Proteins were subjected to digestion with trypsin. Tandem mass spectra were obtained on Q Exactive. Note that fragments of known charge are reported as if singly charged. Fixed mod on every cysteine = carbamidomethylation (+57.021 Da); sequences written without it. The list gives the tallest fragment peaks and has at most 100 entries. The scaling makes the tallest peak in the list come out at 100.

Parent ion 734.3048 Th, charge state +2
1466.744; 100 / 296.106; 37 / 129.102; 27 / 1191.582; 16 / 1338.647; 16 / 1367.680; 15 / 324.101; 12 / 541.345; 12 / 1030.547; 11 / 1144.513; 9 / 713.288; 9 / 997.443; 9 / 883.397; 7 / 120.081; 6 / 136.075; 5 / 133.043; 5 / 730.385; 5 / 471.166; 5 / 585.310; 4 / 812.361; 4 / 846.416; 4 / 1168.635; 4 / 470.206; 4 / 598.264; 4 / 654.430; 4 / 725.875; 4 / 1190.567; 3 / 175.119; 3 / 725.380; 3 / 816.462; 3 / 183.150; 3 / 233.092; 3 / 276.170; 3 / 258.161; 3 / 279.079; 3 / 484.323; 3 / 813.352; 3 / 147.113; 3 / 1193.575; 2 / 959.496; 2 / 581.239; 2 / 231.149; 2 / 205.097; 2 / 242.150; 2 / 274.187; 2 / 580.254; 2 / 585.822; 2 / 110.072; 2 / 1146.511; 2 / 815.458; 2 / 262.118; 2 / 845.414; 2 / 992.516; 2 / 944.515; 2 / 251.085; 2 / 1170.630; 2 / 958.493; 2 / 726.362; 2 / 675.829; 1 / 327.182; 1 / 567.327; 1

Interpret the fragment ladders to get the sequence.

The precursor is at m/z 734.3048, its charge is 2+, and its neutral mass is 1466.595 Da.

y series (read from the C-terminus; start 19.018, water plus a proton):
y1 147.113: +128.095 = K
y3 470.206: +323.093 = a mass that would fit C(+57.02) + Y
y4 598.264: +128.058 = Q
y5 713.288: +115.024 = D
y6 812.361: +99.073 = V
y7 883.397: +71.036 = A
y8 997.443: +114.046 = N
y9 1144.513: +147.070 = F
Last y ion to whole peptide (MH+): 323.09 = a mass that would fit C(+57.02) + Y

b fragments, read from the N-terminus, starting with one proton (1.007):
b2 324.101: +323.094 = a mass that would fit C(+57.02) + Y
b3 471.166: +147.065 = F

Combined: [323.094 Da]FNAVDQ[323.093 Da]K. These steps give only the mass of each gap.

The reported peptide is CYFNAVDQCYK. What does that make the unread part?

323.094 Da is C[Carbamidomethyl]Y, whose residues add up to 323.094.
323.093 Da is C[Carbamidomethyl]Y, whose residues add up to 323.094.
The peptide's calculated mass is 1466.596 Da.

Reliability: confident, 99%
Fragment assignments:
| m/z | ion |
|---|---|
| 120.081 | immonium F |
| 129.102 | y1-H2O+ |
| 133.043 | a1+ |
| 136.075 | immonium Y |
| 147.113 | y1+ |
| 296.106 | a2+ |
| 324.101 | b2+ |
| 470.206 | y3+ |
| 471.166 | b3+ |
| 580.254 | y4-H2O+ |
| 581.239 | y4-NH3+ |
| 598.264 | y4+ |
| 713.288 | y5+ |
| 812.361 | y6+ |
| 883.397 | y7+ |
| 997.443 | y8+ |
| 1144.513 | y9+ |